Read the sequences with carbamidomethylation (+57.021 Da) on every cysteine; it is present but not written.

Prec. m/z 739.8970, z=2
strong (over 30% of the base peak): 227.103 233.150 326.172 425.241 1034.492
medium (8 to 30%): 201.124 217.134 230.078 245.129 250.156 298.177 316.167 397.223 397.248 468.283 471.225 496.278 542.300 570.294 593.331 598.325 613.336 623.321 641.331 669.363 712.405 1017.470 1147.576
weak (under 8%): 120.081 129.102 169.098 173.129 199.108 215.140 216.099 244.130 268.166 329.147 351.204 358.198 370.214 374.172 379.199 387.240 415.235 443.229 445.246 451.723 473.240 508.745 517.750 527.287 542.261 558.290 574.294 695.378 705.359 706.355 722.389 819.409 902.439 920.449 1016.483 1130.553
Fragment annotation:
233.150 y2+
230.078 b2+
329.147 b3+
558.290 b5+
705.359 b6+
819.409 b7+
920.449 b8+
1034.492 b9+
517.750 b9++
1147.576 b10+
574.294 b10++
215.140 y2-H2O+
902.439 b8-H2O+
451.723 b8-H2O++
1016.483 b9-H2O+
1017.470 b9-NH3+
508.745 b9-H2O++
1130.553 b10-NH3+
443.229 internal-NTNI
120.081 imm. F
Sequences that fit:
* DNVKTFNTNIVTL: confident
PTMs: none | Formula: C65H107N17O22 | Error: +1.2 ppm | Share of listed intensity explained: 23% | Bond coverage: 9 of 12 | Organism: Faecalibacterium duncaniae | Residues the ladder does not order: D1-N2, K4-T5, T12-L13

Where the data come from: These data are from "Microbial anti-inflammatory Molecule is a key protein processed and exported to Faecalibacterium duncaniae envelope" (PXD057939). In terms of species, the sample is from Faecalibacterium duncaniae. Supernatant peptides: Oasis HLB solid-phase extraction, 10 kDa filtrate. Envelope/cytoplasm fractions: short SDS-PAGE, in-gel trypsin digestion. Nano C18 RP LC, Orbitrap Fusion Lumos, positive mode, data-dependent HCD. Recorded for this sample: strain: A2-165; medium: BHIS-GAC (brain heart infusion, yeast extract, glucose, acetate, cysteine); material: culture supernatant; extract: Oasis HLB solid-phase extraction, 10 kDa filtrate (peptides); time: 25 h (late stationary phase). Protease treatment was omitted before the peptides were measured. Peptides were fragmented with HCD and the spectra were recorded on Orbitrap Fusion Lumos.